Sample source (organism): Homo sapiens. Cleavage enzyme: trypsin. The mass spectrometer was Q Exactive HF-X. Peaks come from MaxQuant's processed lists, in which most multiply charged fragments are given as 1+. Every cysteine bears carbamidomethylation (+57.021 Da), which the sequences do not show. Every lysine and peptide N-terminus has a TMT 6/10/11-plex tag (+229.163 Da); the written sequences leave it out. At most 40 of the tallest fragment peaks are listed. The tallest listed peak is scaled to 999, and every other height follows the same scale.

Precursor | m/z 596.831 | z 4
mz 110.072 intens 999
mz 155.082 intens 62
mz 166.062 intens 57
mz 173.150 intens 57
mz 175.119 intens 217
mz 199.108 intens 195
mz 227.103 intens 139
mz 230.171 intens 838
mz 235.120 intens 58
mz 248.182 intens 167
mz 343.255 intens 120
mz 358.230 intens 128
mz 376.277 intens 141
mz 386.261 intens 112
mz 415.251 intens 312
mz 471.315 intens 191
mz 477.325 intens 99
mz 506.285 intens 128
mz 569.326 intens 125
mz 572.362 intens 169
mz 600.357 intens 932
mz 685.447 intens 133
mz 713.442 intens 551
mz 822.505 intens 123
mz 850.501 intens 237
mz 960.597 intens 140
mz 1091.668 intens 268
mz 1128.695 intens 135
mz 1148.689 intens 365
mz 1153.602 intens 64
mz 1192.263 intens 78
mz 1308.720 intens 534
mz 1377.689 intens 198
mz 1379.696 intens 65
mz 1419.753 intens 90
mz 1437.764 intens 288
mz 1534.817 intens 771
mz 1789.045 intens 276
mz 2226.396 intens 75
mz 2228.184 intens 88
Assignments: {"376.277": "y1 +K", "477.325": "y2 +T", "1091.668": "y5 +PCK", "1148.689": "y6 +G", "1308.720": "y7 +C", "1437.764": "y8 +E", "1534.817": "y9 +P", "343.255": "b1 +L", "471.315": "b2 +Q", "600.357": "b3 +E", "713.442": "b4 +I", "850.501": "b5 +H", "1419.753": "y8-H2O", "572.362": "a3", "685.447": "a4", "822.505": "a5", "155.082": "internal GP", "199.108": "internal PE-CO", "227.103": "internal PE", "235.120": "internal HP", "110.072": "imm. H", "230.171": "intact tag"}
Sequences that fit:
1. LQEIHPECGPCKTK 0.99
Elemental formula: C95[13C]12H177N24[15N]3O29S2
Calculated mass: 2383.2961 Da
Bonds covered: 11 of 13
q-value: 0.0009
Protein match: General transcription factor 3C polypeptide 1 (GTF3C1, Q12789)
Taxon: Homo sapiens
Residues the ladder does not order: P10-K12